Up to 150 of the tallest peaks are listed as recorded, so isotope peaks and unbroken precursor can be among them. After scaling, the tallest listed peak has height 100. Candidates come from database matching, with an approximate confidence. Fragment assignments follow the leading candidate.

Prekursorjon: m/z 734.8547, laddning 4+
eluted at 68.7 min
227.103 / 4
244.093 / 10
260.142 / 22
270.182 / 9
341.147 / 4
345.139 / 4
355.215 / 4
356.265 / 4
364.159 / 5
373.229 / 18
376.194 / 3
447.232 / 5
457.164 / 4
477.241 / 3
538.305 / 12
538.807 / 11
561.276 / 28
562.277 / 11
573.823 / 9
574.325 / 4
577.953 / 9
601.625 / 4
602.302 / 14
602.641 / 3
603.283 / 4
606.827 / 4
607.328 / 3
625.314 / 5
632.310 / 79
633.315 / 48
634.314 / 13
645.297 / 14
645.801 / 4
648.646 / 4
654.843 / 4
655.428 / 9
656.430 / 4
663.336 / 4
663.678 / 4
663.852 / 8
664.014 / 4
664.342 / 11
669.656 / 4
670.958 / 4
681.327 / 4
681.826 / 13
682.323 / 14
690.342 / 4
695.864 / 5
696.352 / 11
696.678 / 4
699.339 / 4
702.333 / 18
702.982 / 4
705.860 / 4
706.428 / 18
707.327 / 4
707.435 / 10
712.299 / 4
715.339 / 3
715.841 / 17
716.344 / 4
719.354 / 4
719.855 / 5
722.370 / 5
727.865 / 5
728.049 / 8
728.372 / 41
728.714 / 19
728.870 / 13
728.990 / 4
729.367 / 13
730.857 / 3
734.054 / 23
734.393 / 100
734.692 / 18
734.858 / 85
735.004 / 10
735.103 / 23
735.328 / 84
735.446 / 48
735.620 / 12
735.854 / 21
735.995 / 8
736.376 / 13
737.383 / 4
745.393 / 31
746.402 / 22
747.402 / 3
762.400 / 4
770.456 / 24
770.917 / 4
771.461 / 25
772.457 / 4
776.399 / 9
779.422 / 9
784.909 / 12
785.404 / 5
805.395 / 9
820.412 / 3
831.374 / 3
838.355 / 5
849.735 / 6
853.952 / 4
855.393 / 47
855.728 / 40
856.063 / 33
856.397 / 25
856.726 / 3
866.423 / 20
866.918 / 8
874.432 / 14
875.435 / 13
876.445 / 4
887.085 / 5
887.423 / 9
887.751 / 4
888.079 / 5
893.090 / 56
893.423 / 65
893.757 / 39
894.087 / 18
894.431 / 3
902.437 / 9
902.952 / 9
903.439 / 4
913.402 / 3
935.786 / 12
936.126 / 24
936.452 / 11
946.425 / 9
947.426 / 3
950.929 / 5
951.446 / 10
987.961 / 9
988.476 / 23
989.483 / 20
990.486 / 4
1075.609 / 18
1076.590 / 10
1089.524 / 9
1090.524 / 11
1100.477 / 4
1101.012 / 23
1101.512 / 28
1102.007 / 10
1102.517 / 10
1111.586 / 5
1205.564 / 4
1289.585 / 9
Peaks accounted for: 447.232 (y3 +NWK) | 779.422 (y6 +GKF) | 1075.609 (y9 +PAK) | 538.305 (y9^2) | 573.823 (y10^2 +A) | 695.864 (y12^2 +DE) | 866.423 (y15^2 +PED) | 577.953 (y15^3) | 987.961 (y18^2 +GGE) | 1101.012 (y20^2 +PE) | 855.393 (y23^3 +PEH) | 893.090 (y24^3 +L) | 935.786 (y25^3 +K) | 260.142 (b2 +MK) | 373.229 (b3 +L) | 1205.564 (b11) | 603.283 (b11^2) | 831.374 (b15^2) | 762.400 (y6-17) | 950.929 (y17-17^2) | 355.215 (b3-18) | 719.354 (b6-17) | 707.327 (b13-18^2) | 734.858 (prec^4) | 244.093 (int. EGG) | 341.147 (int. PEGG) | 364.159 (int. PEH) | 538.807 (y9^2+i) | 574.325 (y10^2+i) | 735.103 (prec^4+i) | 855.728 (y23^3+i) | 856.063 (y23^3+2i) | 856.397 (y23^3+3i) | 866.918 (y15^2+i) | 893.423 (y24^3+i) | 893.757 (y24^3+2i) | 894.087 (y24^3+3i) | 936.126 (y25^3+i) | 1101.512 (y20^2+i) | 1102.007 (y20^2+2i) | 1102.517 (y20^2+3i)
Possible peptides: {"MKLPEHPEGGEPEDDEAPAKGKFNWK": 0.90}
Theoretical neutral mass: 2935.3811 Da | Error: +2.9 ppm | Bond coverage: 12 of 25 | Source protein: Cell growth-regulating nucleolar protein (LYAR, Q9NX58) | Protein positions: 287-312 | Organism: Homo sapiens | Measured neutral mass: 2935.390 Da

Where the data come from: Biological source: Homo sapiens. Sample conditions: strain: HEK293T; material: cells. The proteins underwent trypsin digestion. Fragmentation | HCD.